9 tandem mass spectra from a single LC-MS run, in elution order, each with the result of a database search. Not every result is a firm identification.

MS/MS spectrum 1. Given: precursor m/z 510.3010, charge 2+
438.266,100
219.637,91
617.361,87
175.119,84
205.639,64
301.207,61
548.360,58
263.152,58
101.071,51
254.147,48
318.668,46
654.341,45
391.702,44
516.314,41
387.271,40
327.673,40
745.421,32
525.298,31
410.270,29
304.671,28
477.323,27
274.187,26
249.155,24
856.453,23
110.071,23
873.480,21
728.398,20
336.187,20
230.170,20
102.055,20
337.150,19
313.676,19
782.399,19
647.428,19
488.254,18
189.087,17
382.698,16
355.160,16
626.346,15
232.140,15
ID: EAATVATK(tmt)
Certainty: moderate
Identified fragments: [(548.360, "y3"), (477.323, "y2"), (230.170, "intact tag"), (102.055, "a1"), (647.428, "y4"), (355.160, "b4-H2O")]

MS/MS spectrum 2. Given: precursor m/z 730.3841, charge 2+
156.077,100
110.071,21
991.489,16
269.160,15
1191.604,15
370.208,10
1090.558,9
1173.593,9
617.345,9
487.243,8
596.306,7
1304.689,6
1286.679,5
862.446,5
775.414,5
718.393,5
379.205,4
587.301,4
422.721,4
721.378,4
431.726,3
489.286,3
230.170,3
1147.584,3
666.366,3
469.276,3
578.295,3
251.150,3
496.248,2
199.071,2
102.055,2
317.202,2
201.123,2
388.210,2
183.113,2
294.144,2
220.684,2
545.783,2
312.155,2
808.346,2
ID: (tmt)-STAQTGSEVTIH
Certainty: very high
Protein match: Peptidyl-prolyl cis-trans isomerase (DQK91_18360, A0A6P1ZF70); Order taken from the database: T2-A3
Identified fragments: [(156.077, "y1"), (110.071, "immonium H"), (991.489, "b8"), (269.160, "y2"), (1191.604, "b10"), (370.208, "y3"), (1090.558, "b9"), (1173.593, "b10-H2O"), (617.345, "b4"), (1304.689, "b11"), (1286.679, "b11-H2O"), (862.446, "b7"), (775.414, "b6"), (718.393, "b5"), (721.378, "precursor-H2O²⁺"), (489.286, "b3"), (230.170, "intact tag"), (469.276, "y4"), (251.150, "y2-H2O"), (102.055, "immonium E"), (317.202, "b1"), (201.123, "internal VT"), (183.113, "internal VT-H2O")]

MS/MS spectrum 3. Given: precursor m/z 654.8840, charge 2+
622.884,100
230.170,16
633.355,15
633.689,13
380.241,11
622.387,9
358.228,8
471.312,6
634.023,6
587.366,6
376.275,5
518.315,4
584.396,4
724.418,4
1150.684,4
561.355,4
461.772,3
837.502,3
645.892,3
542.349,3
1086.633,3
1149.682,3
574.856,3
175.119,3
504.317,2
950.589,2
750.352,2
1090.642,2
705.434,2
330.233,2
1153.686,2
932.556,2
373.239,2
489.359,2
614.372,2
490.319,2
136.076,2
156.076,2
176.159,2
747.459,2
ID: (tmt)-M(ox)NLSELK(tmt)
Certainty: moderate
Identified fragments: [(622.884, "precursor-CH4SO²⁺"), (230.170, "intact tag"), (376.275, "y1"), (705.434, "y4"), (932.556, "y6"), (489.359, "y2")]

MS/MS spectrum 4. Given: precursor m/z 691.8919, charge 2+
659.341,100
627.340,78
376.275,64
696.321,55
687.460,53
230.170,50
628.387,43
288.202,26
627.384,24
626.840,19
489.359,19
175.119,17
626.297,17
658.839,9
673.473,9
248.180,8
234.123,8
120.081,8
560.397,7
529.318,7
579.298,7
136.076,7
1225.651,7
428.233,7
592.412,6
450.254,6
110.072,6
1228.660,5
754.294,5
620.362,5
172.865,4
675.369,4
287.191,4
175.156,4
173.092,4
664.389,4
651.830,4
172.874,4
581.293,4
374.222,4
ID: (tmt)-GYMDPTLK(tmt)
Certainty: very high
Protein match: BMP family ABC transporter substrate-binding protein (DQK91_01575, A0A6P1ZQ49); Order taken from the database: P5-T6
Identified fragments: [(376.275, "y1"), (696.321, "b4"), (687.460, "y4"), (230.170, "intact tag"), (489.359, "y2"), (136.076, "immonium Y"), (450.254, "b2"), (287.191, "b1"), (581.293, "b3")]

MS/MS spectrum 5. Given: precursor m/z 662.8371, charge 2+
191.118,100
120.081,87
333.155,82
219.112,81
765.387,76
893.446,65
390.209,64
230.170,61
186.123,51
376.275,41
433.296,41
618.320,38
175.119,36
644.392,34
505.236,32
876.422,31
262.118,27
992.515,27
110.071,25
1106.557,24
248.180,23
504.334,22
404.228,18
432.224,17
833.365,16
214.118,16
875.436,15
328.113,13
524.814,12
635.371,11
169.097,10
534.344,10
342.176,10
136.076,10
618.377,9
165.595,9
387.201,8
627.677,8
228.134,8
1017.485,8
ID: AFNVQFLDSQR
Certainty: very high
Protein match: Single-stranded DNA-binding protein (DQK91_13305, A0A6P1ZJ08); Order taken from the database: A1-F2, S9-Q10
Identified fragments: [(191.118, "a2"), (120.081, "immonium F"), (333.155, "b3"), (219.112, "b2"), (765.387, "y6"), (893.446, "y7"), (390.209, "y3"), (186.123, "internal NV-CO"), (618.320, "y5"), (175.119, "y1"), (505.236, "y4"), (876.422, "y7-NH3"), (262.118, "internal FN"), (992.515, "y8"), (1106.557, "y9"), (404.228, "a4"), (432.224, "b4"), (214.118, "internal NV"), (875.436, "y7-H2O"), (342.176, "internal NVQ"), (228.134, "internal VQ")]

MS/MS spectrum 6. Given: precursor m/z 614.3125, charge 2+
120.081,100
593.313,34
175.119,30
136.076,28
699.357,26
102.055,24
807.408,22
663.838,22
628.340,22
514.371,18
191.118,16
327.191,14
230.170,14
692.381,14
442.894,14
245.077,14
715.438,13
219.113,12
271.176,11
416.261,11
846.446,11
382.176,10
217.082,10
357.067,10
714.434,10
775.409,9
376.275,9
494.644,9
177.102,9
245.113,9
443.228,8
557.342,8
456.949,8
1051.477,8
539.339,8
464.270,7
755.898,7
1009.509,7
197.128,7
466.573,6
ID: AFYAFPDLQR
Certainty: very high
Order taken from the database: A1-F2, P6-D7, L8-Q9
Identified fragments: [(120.081, "immonium F"), (175.119, "y1"), (136.076, "immonium Y"), (628.340, "y5"), (191.118, "a2"), (219.113, "b2"), (416.261, "y3"), (846.446, "y7"), (382.176, "b3"), (775.409, "y6"), (1009.509, "y8")]

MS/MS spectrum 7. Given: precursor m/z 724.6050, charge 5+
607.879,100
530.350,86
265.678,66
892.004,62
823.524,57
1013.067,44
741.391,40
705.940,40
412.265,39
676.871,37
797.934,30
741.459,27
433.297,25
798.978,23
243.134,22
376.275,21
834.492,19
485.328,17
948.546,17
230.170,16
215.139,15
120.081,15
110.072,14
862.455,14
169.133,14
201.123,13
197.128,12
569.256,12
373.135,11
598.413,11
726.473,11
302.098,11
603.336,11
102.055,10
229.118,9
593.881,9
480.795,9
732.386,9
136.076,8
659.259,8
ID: (tmt)-GVVLSDGK(tmt)PVAN(deam)ADLEIEFMNHPPVPGK(tmt)
Certainty: very high
Protein match: DUF4198 domain-containing protein (DQK91_18590, A0A6P1ZCS2); Order taken from the database: G1-V3, S5-K8, P9-V10, M20-N21, P24-V25
Identified fragments: [(607.879, "b8²⁺"), (530.350, "y3"), (265.678, "y3²⁺"), (892.004, "b14²⁺"), (823.524, "y6"), (1013.067, "b16²⁺"), (741.391, "y11²⁺"), (705.940, "b10²⁺"), (412.265, "y6²⁺"), (676.871, "y10²⁺"), (797.934, "y12²⁺"), (741.459, "b11²⁺"), (433.297, "y2"), (798.978, "b12²⁺"), (243.134, "internal LE"), (376.275, "y1"), (834.492, "b13²⁺"), (485.328, "b3"), (948.546, "b15²⁺"), (230.170, "intact tag"), (215.139, "internal LE-CO"), (120.081, "immonium F"), (110.072, "immonium H"), (862.455, "y13²⁺"), (169.133, "internal PV-CO"), (201.123, "internal LS"), (197.128, "internal PV"), (569.256, "internal PVAN(deam)AD"), (373.135, "internal AN(deam)AD"), (598.413, "b4"), (726.473, "y5"), (302.098, "internal N(deam)AD"), (603.336, "y9²⁺"), (102.055, "immonium E"), (229.118, "internal DL"), (480.795, "y7²⁺"), (732.386, "y11-H2O²⁺")]

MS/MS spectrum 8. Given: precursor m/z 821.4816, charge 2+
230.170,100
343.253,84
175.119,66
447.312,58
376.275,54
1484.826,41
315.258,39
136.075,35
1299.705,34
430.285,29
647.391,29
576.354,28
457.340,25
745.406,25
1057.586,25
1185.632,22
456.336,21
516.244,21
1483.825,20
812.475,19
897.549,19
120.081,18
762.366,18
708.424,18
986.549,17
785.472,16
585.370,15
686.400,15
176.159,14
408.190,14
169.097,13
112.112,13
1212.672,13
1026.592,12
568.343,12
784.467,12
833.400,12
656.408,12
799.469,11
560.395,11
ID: (tmt)-LSWELQAPLTVR
Certainty: very high
Order taken from the database: P8-V11
Identified fragments: [(230.170, "intact tag"), (343.253, "b1"), (175.119, "y1"), (315.258, "a1"), (1299.705, "y11"), (430.285, "b2"), (745.406, "b4"), (1057.586, "b7"), (516.244, "internal SWEL"), (812.475, "precursor-H2O²⁺"), (897.549, "y8"), (986.549, "b6"), (585.370, "y5"), (169.097, "internal AP"), (1212.672, "y10"), (1026.592, "y9"), (568.343, "y5-NH3"), (784.467, "y7"), (656.408, "y6")]

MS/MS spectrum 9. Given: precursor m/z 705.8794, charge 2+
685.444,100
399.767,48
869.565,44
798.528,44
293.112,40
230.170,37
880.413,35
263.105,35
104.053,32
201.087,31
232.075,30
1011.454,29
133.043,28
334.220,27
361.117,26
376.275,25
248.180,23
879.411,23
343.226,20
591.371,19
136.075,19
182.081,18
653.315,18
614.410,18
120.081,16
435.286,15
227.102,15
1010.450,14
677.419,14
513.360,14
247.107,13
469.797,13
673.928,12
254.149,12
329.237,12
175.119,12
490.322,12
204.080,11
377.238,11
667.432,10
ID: (tmt)-VALTALAC(cam)AEY
Certainty: very high
Protein match: ATP synthase subunit beta (atpD, A0A6P1ZNR4); Order taken from the database: A2-L3, C8-E10
Identified fragments: [(685.444, "b5"), (869.565, "b7"), (798.528, "b6"), (293.112, "y2-H2O"), (230.170, "intact tag"), (133.043, "immonium C(cam)"), (361.117, "internal C(cam)AE"), (136.075, "immonium Y"), (182.081, "y1"), (614.410, "b4"), (513.360, "b3"), (329.237, "b1"), (667.432, "b5-H2O")]

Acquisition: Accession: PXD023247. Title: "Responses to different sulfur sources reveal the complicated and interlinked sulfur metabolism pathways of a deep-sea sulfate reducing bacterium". Organism: Oceanidesulfovibrio marinus. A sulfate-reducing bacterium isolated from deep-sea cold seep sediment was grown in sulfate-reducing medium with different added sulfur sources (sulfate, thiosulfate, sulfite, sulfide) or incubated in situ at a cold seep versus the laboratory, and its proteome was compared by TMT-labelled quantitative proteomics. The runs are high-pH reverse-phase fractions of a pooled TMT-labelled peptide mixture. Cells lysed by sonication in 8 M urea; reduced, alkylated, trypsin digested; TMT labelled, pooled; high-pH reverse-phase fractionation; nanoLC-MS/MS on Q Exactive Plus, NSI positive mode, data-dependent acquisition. Sample details: run type: fraction series; strain: CS1; material: cells. Protease for the digest: trypsin. The measurements used Q Exactive Plus as the mass spectrometer and HCD for fragmentation.